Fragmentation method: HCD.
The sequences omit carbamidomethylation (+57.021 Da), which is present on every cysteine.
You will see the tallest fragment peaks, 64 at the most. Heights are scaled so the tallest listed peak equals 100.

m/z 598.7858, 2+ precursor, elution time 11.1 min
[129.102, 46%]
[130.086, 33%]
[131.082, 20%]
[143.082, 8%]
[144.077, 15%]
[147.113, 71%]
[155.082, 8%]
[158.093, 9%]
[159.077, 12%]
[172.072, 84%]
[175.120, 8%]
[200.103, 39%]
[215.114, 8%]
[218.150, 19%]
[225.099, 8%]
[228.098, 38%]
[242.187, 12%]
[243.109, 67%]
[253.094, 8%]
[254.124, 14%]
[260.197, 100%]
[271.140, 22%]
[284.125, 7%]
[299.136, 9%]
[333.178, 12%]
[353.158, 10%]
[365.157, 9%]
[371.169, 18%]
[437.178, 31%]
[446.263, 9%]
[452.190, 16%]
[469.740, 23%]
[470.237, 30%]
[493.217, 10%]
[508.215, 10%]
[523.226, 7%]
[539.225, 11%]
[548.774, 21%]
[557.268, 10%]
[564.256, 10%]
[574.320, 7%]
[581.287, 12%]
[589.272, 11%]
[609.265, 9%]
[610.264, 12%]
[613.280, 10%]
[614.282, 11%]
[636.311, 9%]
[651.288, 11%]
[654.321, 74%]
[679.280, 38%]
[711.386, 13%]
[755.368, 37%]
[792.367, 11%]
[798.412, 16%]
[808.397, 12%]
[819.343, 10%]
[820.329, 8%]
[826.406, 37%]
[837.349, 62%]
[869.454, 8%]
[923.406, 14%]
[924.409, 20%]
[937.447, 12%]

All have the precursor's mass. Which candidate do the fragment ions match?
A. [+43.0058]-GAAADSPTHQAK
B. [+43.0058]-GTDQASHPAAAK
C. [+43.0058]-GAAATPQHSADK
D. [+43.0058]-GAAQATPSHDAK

D fits best.

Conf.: 99%
Interpreted peaks:
  129.10 y1-H2O
  130.09 y1-NH3
  143.08 AA internal
  144.08 a2
  147.11 y1
  172.07 b2
  200.10 AQ internal
  215.11 a3
  218.15 y2
  225.10 b3-H2O
  243.11 b3
  253.09 HD internal
  271.14 AAQ internal
  333.18 y3
  353.16 b4-H2O
  371.17 b4
  437.18 PSHD internal
  470.24 y4
  508.22 PSHDA internal
  548.77 y11^2
  557.27 y5
  636.31 y6-H2O
  654.32 y6
  755.37 y7
  808.40 y8-H2O
  826.41 y8
  937.45 y9-NH3